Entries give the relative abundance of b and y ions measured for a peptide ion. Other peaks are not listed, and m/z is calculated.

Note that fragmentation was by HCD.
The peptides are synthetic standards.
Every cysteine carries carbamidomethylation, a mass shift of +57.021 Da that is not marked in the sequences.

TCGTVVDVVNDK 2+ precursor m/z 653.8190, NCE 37
mz 147.113 | relInt 23 | assignment y1
mz 262.086 | relInt 75 | assignment b2
mz 262.140 | relInt 37 | assignment y2
mz 319.107 | relInt 42 | assignment b3
mz 376.183 | relInt 100 | assignment y3
mz 420.155 | relInt 11 | assignment b4
mz 444.245 | relInt 3 | assignment y8++
mz 475.251 | relInt 69 | assignment y4
mz 519.223 | relInt 3 | assignment b5
mz 574.320 | relInt 42 | assignment y5
mz 618.292 | relInt 1 | assignment b6
mz 689.346 | relInt 45 | assignment y6
mz 733.319 | relInt 1 | assignment b7
mz 788.415 | relInt 47 | assignment y7
mz 887.483 | relInt 20 | assignment y8
mz 988.531 | relInt 9 | assignment y9
mz 1045.552 | relInt 28 | assignment y10

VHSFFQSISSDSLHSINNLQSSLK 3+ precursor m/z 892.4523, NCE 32
mz 147.113 | relInt 11 | assignment y1
mz 237.135 | relInt 100 | assignment b2
mz 260.197 | relInt 8 | assignment y2
mz 324.167 | relInt 24 | assignment b3
mz 347.229 | relInt 7 | assignment y3
mz 417.201 | relInt 2 | assignment b7++
mz 434.261 | relInt 15 | assignment y4
mz 471.235 | relInt 4 | assignment b4
mz 517.259 | relInt 1 | assignment b9++
mz 562.320 | relInt 7 | assignment y5
mz 618.303 | relInt 6 | assignment b5
mz 620.836 | relInt 12 | assignment y11++
mz 675.404 | relInt 3 | assignment y6
mz 720.894 | relInt 5 | assignment y13++
mz 746.362 | relInt 5 | assignment b6
mz 786.876 | relInt 1 | assignment b14++
mz 789.446 | relInt 5 | assignment y7
mz 821.923 | relInt 4 | assignment y15++
mz 833.394 | relInt 4 | assignment b7
mz 865.439 | relInt 8 | assignment y16++
mz 886.934 | relInt 1 | assignment b16++
mz 903.489 | relInt 16 | assignment y8
mz 921.981 | relInt 3 | assignment y17++
mz 943.955 | relInt 2 | assignment b17++
mz 946.478 | relInt 3 | assignment b8
mz 965.497 | relInt 6 | assignment y18++
mz 1000.977 | relInt 3 | assignment b18++
mz 1016.573 | relInt 11 | assignment y9
mz 1029.527 | relInt 3 | assignment y19++
mz 1033.510 | relInt 2 | assignment b9
mz 1057.519 | relInt 2 | assignment b19++
mz 1103.061 | relInt 5 | assignment y20++
mz 1103.605 | relInt 35 | assignment y10
mz 1120.542 | relInt 2 | assignment b10
mz 1176.595 | relInt 4 | assignment y21++
mz 1220.111 | relInt 11 | assignment y22++
mz 1240.664 | relInt 15 | assignment y11
mz 1322.601 | relInt 1 | assignment b12
mz 1353.749 | relInt 1 | assignment y12
mz 1435.685 | relInt 2 | assignment b13
mz 1440.781 | relInt 3 | assignment y13
mz 1555.807 | relInt 2 | assignment y14
mz 1642.839 | relInt 3 | assignment y15
mz 1729.871 | relInt 4 | assignment y16

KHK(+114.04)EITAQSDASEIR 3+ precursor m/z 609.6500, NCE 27
mz 175.119 | relInt 5 | assignment y1
mz 266.161 | relInt 3 | assignment b2
mz 288.203 | relInt 14 | assignment y2
mz 319.174 | relInt 5 | assignment b4++
mz 375.716 | relInt 11 | assignment b5++
mz 389.190 | relInt 3 | assignment y7++
mz 417.246 | relInt 16 | assignment y3
mz 426.240 | relInt 24 | assignment b6++
mz 453.220 | relInt 7 | assignment y8++
mz 461.759 | relInt 27 | assignment b7++
mz 488.738 | relInt 2 | assignment y9++
mz 504.278 | relInt 21 | assignment y4
mz 525.788 | relInt 38 | assignment b8++
mz 539.262 | relInt 3 | assignment y10++
mz 569.304 | relInt 20 | assignment b9++
mz 575.315 | relInt 29 | assignment y5
mz 626.818 | relInt 13 | assignment b10++
mz 637.342 | relInt 9 | assignment b4
mz 662.336 | relInt 8 | assignment b11++
mz 690.342 | relInt 39 | assignment y6
mz 750.426 | relInt 19 | assignment b5
mz 770.374 | relInt 3 | assignment b13++
mz 777.374 | relInt 100 | assignment y7
mz 781.394 | relInt 5 | assignment y13++
mz 849.924 | relInt 10 | assignment y14++
mz 851.473 | relInt 14 | assignment b6
mz 905.432 | relInt 40 | assignment y8
mz 922.510 | relInt 20 | assignment b7
mz 976.469 | relInt 20 | assignment y9
mz 1050.569 | relInt 4 | assignment b8
mz 1077.517 | relInt 10 | assignment y10

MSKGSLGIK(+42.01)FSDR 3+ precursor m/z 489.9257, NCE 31
mz 175.119 | relInt 17 | assignment y1
mz 219.080 | relInt 1 | assignment b2
mz 262.627 | relInt 3 | assignment y4++
mz 290.146 | relInt 4 | assignment y2
mz 347.175 | relInt 1 | assignment b3
mz 347.680 | relInt 18 | assignment y5++
mz 377.178 | relInt 35 | assignment y3
mz 404.222 | relInt 3 | assignment y6++
mz 491.228 | relInt 2 | assignment b5
mz 524.246 | relInt 100 | assignment y4
mz 604.312 | relInt 5 | assignment b6
mz 625.349 | relInt 4 | assignment y11++
mz 661.334 | relInt 25 | assignment b7
mz 668.865 | relInt 6 | assignment y12++
mz 694.352 | relInt 67 | assignment y5
mz 774.418 | relInt 14 | assignment b8
mz 807.436 | relInt 5 | assignment y6
mz 864.457 | relInt 6 | assignment y7
mz 944.523 | relInt 2 | assignment b9
mz 1064.573 | relInt 1 | assignment y9
mz 1121.595 | relInt 3 | assignment y10

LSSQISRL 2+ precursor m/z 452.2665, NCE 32
mz 132.102 | relInt 22 | assignment y1
mz 201.123 | relInt 30 | assignment b2
mz 288.203 | relInt 5 | assignment y2
mz 375.235 | relInt 43 | assignment y3
mz 386.719 | relInt 5 | assignment b7++
mz 416.214 | relInt 3 | assignment b4
mz 488.319 | relInt 68 | assignment y4
mz 616.378 | relInt 23 | assignment y5
mz 703.410 | relInt 97 | assignment y6
mz 772.431 | relInt 19 | assignment b7
mz 790.442 | relInt 100 | assignment y7

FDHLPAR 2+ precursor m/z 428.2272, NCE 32
mz 175.119 | relInt 23 | assignment y1
mz 246.156 | relInt 3 | assignment y2
mz 263.103 | relInt 2 | assignment b2
mz 297.180 | relInt 41 | assignment y5++
mz 343.209 | relInt 100 | assignment y3
mz 354.693 | relInt 16 | assignment y6++
mz 400.162 | relInt 31 | assignment b3
mz 456.293 | relInt 53 | assignment y4
mz 513.246 | relInt 3 | assignment b4
mz 593.352 | relInt 23 | assignment y5
mz 708.379 | relInt 8 | assignment y6

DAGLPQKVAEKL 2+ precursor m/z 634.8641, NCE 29
mz 132.102 | relInt 1 | assignment y1
mz 187.071 | relInt 13 | assignment b2
mz 244.093 | relInt 100 | assignment b3
mz 260.197 | relInt 17 | assignment y2
mz 357.177 | relInt 21 | assignment b4
mz 389.239 | relInt 5 | assignment y3
mz 456.779 | relInt 49 | assignment y8++
mz 460.277 | relInt 7 | assignment y4
mz 513.321 | relInt 5 | assignment y9++
mz 541.832 | relInt 9 | assignment y10++
mz 559.345 | relInt 5 | assignment y5
mz 569.317 | relInt 2 | assignment b11++
mz 577.351 | relInt 11 | assignment y11++
mz 687.440 | relInt 5 | assignment y6
mz 710.383 | relInt 1 | assignment b7
mz 809.452 | relInt 6 | assignment b8
mz 815.499 | relInt 2 | assignment y7
mz 880.489 | relInt 5 | assignment b9
mz 912.551 | relInt 75 | assignment y8
mz 1009.531 | relInt 10 | assignment b10
mz 1082.657 | relInt 3 | assignment y10